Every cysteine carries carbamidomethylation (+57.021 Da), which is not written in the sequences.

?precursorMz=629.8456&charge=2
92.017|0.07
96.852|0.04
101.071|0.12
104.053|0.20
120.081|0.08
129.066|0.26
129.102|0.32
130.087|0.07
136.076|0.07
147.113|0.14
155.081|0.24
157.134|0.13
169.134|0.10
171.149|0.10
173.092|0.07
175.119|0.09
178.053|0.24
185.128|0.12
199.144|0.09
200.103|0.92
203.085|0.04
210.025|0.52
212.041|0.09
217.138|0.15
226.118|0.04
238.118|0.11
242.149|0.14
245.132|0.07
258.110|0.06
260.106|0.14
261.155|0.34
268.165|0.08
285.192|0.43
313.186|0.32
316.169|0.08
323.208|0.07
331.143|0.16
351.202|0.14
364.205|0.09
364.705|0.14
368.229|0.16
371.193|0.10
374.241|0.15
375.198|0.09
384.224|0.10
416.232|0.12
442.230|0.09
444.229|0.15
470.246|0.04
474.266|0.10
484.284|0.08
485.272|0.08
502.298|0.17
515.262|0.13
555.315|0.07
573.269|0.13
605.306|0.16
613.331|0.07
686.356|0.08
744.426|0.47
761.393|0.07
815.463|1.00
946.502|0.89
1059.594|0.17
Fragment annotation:
815.46  y7
200.10  b3
946.50  y8
744.43  y6
285.19  a4
261.16  y2
313.19  b4
129.10  y1-H2O
129.07  b2
104.05  immonium M
1059.59  y9
502.30  y4
217.14  int. LM-CO
444.23  b5
374.24  y3
242.15  int. QI
147.11  y1
515.26  b6
157.13  int. AL-CO
416.23  a5
185.13  int. AL
101.07  a2
371.19  int. IEQ
442.23  int. AIEQ
364.21  y6-NH3(2+)
485.27  y4-NH3
316.17  int. ALM
613.33  y5-H2O
130.09  y1-NH3
245.13  int. LM
258.11  int. EQ
203.09  int. MA
Assignment: AGALMAIEQINK 0.99
PTMs: none; Chemical formula: C54H95N15O17S; Calculated monoisotopic mass: 1257.6751 Da; Precursor mass error: +1.2 ppm; Matched intensity: 67%; Backbone bonds with an ion: 9 of 11; Measured neutral mass: 1257.677 Da; Residues the ladder does not order: A1-G2, I7-E8

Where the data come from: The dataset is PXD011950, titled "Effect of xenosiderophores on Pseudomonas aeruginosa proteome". Taxonomy: Pseudomonas aeruginosa PAO1. The peptides result from digestion with trypsin. Data were collected on Q Exactive.